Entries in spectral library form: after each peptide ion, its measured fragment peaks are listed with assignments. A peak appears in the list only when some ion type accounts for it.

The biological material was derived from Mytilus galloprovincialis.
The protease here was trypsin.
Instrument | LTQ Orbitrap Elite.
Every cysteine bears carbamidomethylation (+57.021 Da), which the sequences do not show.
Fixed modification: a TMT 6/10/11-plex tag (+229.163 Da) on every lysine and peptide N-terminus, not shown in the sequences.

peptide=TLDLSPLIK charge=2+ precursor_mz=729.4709
1) 230.170:100 <whole tag>
2) 303.223:15 <a1>
3) 331.218:30 <b1>
4) 376.275:39 <y1>
5) 416.305:5 <a2>
6) 444.301:10 <b2>
7) 489.359:19 <y2>
8) 559.329:87 <b3>
9) 644.420:6 <a4>
10) 672.413:26 <b4>
11) 699.496:48 <y4>
12) 731.453:11 <a5>
13) 741.434:7 <b5-H2O>
14) 759.445:33 <b5>
15) 786.529:16 <y5>
16) 856.490:5 <b6>
17) 899.610:7 <y6>
18) 969.583:8 <b7>
Posterior probability: 0.99